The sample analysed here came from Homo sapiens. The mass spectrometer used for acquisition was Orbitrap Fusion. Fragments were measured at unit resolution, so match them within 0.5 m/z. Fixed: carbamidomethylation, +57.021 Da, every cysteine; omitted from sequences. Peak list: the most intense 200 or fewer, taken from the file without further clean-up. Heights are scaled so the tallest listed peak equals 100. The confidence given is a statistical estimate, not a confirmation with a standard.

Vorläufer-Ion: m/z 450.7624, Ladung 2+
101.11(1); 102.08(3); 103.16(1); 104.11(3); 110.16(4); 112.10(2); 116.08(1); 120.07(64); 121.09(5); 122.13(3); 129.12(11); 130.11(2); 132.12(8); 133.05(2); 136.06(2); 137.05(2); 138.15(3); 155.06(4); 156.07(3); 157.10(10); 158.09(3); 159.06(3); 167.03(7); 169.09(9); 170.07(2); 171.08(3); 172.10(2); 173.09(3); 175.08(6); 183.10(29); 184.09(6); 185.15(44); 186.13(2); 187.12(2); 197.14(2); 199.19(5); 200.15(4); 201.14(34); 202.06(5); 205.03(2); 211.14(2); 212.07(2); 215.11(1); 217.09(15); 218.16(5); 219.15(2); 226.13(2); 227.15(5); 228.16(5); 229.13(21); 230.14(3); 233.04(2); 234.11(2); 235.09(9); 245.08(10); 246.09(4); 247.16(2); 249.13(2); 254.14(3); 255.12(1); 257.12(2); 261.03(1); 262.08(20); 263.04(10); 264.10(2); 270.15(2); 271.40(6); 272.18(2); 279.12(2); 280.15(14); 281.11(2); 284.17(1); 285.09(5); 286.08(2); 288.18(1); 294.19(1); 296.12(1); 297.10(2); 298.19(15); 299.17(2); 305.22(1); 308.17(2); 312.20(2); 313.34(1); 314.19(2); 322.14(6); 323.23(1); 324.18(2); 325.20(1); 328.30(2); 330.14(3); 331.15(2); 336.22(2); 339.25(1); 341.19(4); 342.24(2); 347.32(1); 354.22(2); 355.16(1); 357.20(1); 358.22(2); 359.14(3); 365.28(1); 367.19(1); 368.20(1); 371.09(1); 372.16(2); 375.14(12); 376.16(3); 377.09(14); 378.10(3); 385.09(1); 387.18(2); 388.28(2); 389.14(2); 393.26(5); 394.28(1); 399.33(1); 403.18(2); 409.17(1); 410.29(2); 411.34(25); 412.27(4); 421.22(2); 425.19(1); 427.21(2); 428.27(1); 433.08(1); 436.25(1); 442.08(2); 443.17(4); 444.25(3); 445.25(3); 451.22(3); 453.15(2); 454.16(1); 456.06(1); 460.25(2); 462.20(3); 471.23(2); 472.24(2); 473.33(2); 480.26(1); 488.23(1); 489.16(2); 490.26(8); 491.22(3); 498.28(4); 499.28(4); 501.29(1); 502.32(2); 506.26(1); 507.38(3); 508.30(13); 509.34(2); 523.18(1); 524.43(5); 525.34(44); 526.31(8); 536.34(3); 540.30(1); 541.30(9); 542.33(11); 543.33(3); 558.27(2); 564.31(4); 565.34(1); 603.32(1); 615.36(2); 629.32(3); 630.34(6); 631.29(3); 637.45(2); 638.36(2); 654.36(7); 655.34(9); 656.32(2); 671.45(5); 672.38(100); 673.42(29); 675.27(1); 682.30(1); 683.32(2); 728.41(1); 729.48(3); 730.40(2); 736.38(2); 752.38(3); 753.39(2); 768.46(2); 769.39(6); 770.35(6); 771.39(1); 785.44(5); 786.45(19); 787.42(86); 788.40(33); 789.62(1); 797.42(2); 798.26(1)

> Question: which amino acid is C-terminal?
Arginine (R).

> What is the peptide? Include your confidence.
LDFNLIR(+10.01)
Est. probability: 0.99
Competing matches: none close

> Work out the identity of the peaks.
imm(F) = 120.07, y_1 = 185.15, a_2 = 201.14, b_2 = 229.13, y_2-H2O = 280.15, y_2 = 298.19, b_3-H2O = 358.22, y_3-H2O = 393.26, y_3-H2O isotope = 394.28, y_3 = 411.34, y_3 isotope = 412.27, b_4 = 490.26, b_4 isotope = 491.22, y_4-NH3 = 508.30, y_4-NH3 isotope = 509.34, y_4 = 525.34, y_4 isotope = 526.31, y_5-NH3 = 655.34, y_5-NH3 isotope = 656.32, y_5 = 672.38, y_5 isotope = 673.42, y_6-H2O = 769.39, y_6 = 787.42, y_6 isotope = 788.40